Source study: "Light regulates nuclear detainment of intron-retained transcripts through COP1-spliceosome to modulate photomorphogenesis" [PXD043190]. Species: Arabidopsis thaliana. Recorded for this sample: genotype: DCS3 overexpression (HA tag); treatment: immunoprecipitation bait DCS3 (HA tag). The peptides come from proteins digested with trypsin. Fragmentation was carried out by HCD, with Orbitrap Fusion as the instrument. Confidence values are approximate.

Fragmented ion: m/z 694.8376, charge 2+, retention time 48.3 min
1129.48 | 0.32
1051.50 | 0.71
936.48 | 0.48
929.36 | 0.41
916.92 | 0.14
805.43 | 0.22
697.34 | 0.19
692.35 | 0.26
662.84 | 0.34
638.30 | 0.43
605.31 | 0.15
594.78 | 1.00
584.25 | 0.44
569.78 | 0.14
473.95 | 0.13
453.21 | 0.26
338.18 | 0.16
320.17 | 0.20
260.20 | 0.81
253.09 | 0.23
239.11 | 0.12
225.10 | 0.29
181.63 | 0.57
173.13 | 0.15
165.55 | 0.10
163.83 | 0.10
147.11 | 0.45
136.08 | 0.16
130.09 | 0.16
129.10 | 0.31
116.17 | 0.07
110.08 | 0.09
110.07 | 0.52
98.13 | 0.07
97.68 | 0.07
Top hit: LSHDMLSETDIK
Chance of being right: 0.99
Mods: none
Calculated monoisotopic mass: 1387.6653 Da
Error: -3.4 ppm
Share of listed intensity explained: 76%
Measured neutral mass: 1387.661 Da
Order taken from the database: E8-D10
Ions assigned:
mz,ion
147.11,y_1+
260.20,y_2+
605.31,y_5+
692.35,y_6+
805.43,y_7+
936.48,y_8+
1051.50,y_9+
594.78,y_10++
638.30,y_11++
338.18,b_3+
453.21,b_4+
584.25,b_5+
697.34,b_6+
1129.48,b_10+
129.10,y_1-H2O+
130.09,y_1-NH3+
320.17,b_3-H2O+
173.13,a_2+
225.10,int(SH)
253.09,int(HD)
110.07,imm. H